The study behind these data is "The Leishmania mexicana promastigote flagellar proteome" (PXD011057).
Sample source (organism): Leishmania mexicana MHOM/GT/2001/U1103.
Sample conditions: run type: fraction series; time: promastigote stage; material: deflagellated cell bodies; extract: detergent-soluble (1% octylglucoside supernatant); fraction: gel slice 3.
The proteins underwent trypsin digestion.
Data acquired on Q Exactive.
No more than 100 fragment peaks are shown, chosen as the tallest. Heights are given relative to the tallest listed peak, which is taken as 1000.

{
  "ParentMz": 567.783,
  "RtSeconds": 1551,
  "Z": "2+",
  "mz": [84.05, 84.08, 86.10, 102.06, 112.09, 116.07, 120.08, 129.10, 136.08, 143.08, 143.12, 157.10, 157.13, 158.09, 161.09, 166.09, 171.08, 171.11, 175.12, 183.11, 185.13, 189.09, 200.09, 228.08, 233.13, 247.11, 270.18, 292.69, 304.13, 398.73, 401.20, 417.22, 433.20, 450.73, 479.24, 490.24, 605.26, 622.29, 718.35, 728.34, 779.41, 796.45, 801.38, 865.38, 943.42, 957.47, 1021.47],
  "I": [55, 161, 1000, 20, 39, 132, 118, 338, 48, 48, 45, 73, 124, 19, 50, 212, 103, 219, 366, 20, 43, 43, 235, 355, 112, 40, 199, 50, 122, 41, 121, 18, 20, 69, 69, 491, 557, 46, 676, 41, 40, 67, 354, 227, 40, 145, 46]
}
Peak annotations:
m/z 175.12: y1 +R
m/z 490.24: y4 +SNN
m/z 605.26: y5 +D
m/z 718.35: y6 +L
m/z 865.38: y7 +M[+15.9949]
m/z 433.20: y7++
m/z 1021.47: y9 +GV
m/z 171.11: b2 +LG
m/z 270.18: b3 +V
m/z 417.22: b4 +M[+15.9949]
m/z 158.09: y1-NH3
m/z 801.38: y7-CH4SO
m/z 401.20: y7-CH4SO++
m/z 957.47: y9-CH4SO
m/z 943.42: b9-NH3
m/z 143.12: a2
m/z 129.10: int GV-CO
m/z 157.10: int GV
m/z 247.11: int VM[+15.9949]
m/z 304.13: int GVM[+15.9949]
m/z 86.10: imm(L/I)
m/z 112.09: imm(R-NH3)
Peptide: LGVM[+15.9949]LDSNNR
Estimated probability: 99%
Molecular formula: C45H79N15O17S
Theoretical neutral mass: 1133.5499 Da
Explained intensity: 69%
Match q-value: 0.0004
Protein's organism: Leishmania mexicana
Stretches of unproven order: S7-N9